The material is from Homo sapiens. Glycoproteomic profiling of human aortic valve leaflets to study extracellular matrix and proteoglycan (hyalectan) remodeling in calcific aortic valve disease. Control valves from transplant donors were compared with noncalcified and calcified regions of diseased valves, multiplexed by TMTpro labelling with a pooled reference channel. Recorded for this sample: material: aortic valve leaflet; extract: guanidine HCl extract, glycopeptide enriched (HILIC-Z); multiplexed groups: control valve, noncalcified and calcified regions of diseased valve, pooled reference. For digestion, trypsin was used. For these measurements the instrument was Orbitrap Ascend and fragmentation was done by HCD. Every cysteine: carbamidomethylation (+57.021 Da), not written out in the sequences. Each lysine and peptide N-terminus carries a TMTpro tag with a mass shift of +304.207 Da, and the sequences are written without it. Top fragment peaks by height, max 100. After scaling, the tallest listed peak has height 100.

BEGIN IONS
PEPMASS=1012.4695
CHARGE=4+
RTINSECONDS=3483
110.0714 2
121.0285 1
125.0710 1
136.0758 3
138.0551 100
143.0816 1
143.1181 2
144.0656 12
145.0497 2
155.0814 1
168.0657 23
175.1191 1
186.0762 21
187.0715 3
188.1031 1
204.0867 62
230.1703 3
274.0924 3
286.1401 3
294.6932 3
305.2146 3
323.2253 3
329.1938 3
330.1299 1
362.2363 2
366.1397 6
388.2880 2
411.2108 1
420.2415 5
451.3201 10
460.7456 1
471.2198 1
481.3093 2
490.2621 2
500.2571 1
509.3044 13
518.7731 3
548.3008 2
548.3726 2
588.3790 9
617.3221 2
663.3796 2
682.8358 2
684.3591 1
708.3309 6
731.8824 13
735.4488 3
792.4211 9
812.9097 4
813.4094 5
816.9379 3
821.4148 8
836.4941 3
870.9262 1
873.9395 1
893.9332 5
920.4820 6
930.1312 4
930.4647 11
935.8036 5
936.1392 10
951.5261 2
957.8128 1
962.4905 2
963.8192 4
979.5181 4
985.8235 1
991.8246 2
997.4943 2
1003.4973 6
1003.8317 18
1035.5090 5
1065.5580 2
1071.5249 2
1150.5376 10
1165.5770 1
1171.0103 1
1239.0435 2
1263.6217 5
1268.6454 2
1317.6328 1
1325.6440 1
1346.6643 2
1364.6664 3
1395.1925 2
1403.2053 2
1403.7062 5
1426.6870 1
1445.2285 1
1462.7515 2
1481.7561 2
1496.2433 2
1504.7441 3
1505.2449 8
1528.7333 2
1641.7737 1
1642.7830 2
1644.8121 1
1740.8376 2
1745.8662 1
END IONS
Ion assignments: 451.3201 (y1 +K), 588.3790 (y2 +H), 294.6932 (y2^2+), 735.4488 (y3 +F), 836.4941 (y4 +T), 951.5261 (y5 +D), 1065.5580 (y6 +N), 420.2415 (b1 +D), 548.3008 (b2 +Q), 708.3309 (b3 +C), 821.4148 (b4 +I), 920.4820 (b5 +V), 1035.5090 (b6 +D), 1150.5376 (b7 +D), 1263.6217 (b8 +I), 1364.6664 (b9 +T), 1641.7737 (b11 +YN), 1740.8376 (b12 +V), 1346.6643 (b9-H2O), 138.0551 (HexNAc fragment oxonium), 144.0656 (HexNAc fragment oxonium), 168.0657 (HexNAc-2H2O oxonium), 186.0762 (HexNAc-H2O oxonium), 204.0867 (HexNAc oxonium), 366.1397 (HexHexNAc oxonium), 935.8036 (Y0^3+), 1003.4973 (Y1^3+), 1403.2053 (Y0^2+), 1504.7441 (Y1^2+), 330.1299 (int(VDD)), 110.0714 (immonium H), 136.0758 (immonium Y), 305.2146 (tag ion), 936.1392 (Y0^3+ isotope), 1003.8317 (Y1^3+ isotope), 1403.7062 (Y0^2+ isotope), 1505.2449 (Y1^2+ isotope), 1642.7830 (b11 isotope)
Peptide: DQCIVDDITYNVNDTFHK plus an N-glycan near 1241 Da; its composition is open
Assignment confidence: good, 90%
Alternative assignments: none close
Measured neutral mass: 4045.849 Da